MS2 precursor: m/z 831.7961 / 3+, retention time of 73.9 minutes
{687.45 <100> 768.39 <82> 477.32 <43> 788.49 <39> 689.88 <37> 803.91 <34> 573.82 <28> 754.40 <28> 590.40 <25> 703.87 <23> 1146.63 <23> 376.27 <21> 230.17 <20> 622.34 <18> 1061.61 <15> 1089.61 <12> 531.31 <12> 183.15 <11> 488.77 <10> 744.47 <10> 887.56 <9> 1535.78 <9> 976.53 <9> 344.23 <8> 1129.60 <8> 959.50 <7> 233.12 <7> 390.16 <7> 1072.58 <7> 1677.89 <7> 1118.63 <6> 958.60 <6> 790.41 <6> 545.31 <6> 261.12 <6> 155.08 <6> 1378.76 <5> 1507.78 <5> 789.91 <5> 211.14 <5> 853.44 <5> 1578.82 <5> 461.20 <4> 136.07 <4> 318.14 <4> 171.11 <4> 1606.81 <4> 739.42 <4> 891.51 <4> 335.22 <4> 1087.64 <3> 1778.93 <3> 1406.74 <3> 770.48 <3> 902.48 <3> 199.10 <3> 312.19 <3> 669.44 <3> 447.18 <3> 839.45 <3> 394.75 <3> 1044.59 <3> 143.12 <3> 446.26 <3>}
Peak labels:
376.27,y1 +K[TMT6plex]
477.32,y2 +T
590.40,y3 +L
687.45,y4 +P
344.23,y4^2
788.49,y5 +T
394.75,y5^2
887.56,y6 +V
958.60,y7 +A
1087.64,y8 +E
976.53,b6
488.77,b6^2
1089.61,b7 +L
545.31,b7^2
1146.63,b8 +G
573.82,b8^2
622.34,b9^2 +P
1406.74,b10 +Y
703.87,b10^2
1535.78,b11 +E
768.39,b11^2
1606.81,b12 +A
803.91,b12^2
853.44,b13^2 +V
669.44,y4-H2O
335.22,y4-H2O^2
770.48,y5-H2O
739.42,b4-NH3
902.48,b5-NH3
959.50,b6-NH3
1072.58,b7-NH3
1129.60,b8-NH3
1061.61,a7
1118.63,a8
1507.78,a11
1578.82,a12
143.12,int. GL-CO
155.08,int. GP
171.11,int. GL
183.15,int. PL-CO
199.10,int. TP
211.14,int. PL
233.12,int. PY-CO
261.12,int. PY
312.19,int. TPL
318.14,int. GPY
390.16,int. PYE
447.18,int. GPYE
461.20,int. PYEA
136.07,imm(Y)
230.17,tag ion
ID: [TMT6plex]-LREQYGLGPYEAVTPLTK[TMT6plex]
Chance of being right: 0.99
Mods: a TMT 6/10/11-plex tag on the N-terminus and a TMT 6/10/11-plex tag on K18
Chemical formula: C109[13C]8H187N25[15N]2O32
Theoretical neutral mass: 2492.4045 Da
Mass error: -15.2 ppm
Intensity explained: 85%
Bonds covered: 12 of 17
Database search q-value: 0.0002
Measured neutral mass: 2492.366 Da
Order not fixed by the main ion series: L1-G6

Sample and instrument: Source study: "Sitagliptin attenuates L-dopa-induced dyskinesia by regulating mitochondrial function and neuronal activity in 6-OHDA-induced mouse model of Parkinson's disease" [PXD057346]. The sample under study is from Mus musculus. The sample: run type: fraction series; material: striatum; mixed conditions: vehicle + L-dopa and sitagliptin + L-dopa; fraction: fraction 11. enzyme=trypsin. Acquisition details: instrument Orbitrap Exploris 240, fragmentation HCD.